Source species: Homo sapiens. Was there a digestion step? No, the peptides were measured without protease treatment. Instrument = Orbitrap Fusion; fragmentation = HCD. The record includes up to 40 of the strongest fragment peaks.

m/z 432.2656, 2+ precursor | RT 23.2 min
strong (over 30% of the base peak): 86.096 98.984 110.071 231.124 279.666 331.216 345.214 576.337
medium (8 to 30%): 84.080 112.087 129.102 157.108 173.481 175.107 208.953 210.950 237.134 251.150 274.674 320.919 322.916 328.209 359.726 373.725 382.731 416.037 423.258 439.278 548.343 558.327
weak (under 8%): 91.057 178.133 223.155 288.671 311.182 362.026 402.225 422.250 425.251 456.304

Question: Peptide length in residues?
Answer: It has 8 residues.

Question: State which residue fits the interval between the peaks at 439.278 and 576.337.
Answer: The spacing comes out at 137.059. That corresponds to histidine (H), residue mass 137.059.

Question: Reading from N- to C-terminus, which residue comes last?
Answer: V, valine.

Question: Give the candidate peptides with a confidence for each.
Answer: RPGKHLGV
Certainty: confident

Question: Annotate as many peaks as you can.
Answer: 84.080 -> imm K-NH3; 86.096 -> imm L/I; 110.071 -> imm H; 112.087 -> imm R-NH3; 175.107 -> y2; 237.134 -> b2-NH3; 279.666 -> b5-H2O^2; 288.671 -> b5^2; 311.182 -> b3; 345.214 -> b6^2; 373.725 -> b7^2; 422.250 -> b4-NH3; 423.258 -> parent-H2O^2; 425.251 -> y4; 439.278 -> b4; 548.343 -> a5; 558.327 -> b5-H2O; 576.337 -> b5

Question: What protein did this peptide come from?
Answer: Heterogeneous nuclear ribonucleoprotein R (HNRNPR, O43390), residues 232 to 239.